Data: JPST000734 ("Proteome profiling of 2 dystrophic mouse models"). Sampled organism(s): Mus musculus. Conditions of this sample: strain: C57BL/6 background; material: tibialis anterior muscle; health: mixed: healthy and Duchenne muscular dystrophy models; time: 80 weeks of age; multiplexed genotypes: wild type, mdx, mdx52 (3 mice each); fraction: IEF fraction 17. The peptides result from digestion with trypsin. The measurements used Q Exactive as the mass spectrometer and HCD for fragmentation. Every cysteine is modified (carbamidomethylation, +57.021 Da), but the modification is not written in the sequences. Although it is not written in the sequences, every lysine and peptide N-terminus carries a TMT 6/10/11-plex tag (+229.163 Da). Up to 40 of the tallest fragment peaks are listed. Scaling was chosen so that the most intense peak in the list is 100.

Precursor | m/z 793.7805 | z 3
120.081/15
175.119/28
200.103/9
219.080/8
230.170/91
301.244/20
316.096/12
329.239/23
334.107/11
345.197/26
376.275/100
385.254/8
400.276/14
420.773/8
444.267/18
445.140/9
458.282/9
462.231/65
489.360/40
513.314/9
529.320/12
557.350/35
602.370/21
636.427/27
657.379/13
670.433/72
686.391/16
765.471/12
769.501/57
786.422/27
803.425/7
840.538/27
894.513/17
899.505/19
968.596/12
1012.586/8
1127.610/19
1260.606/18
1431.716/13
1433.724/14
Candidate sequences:
1. DVLLVAQGEM(ox)ALEEFLK [0.99]
Modifications: oxidation on M10; Monoisotopic mass: 2378.3173 Da; Measured neutral mass: 2378.320 Da; Residues the ladder does not order: G8-L12
What each peak is: y1+ = 376.275, tag ion = 230.170, b4+ = 670.433, b5+ = 769.501, y2+ = 489.360, b3+ = 557.350, y3+ = 636.427, b6+ = 840.538, b1+ = 345.197, b2+ = 444.267, y5+ = 894.513, imm F = 120.081, y4+ = 765.471, b7+ = 968.596, internal-GEM(ox)-H2O = 316.096, internal-GEM(ox) = 334.107, internal-AQ = 200.103, internal-M(ox)A = 219.080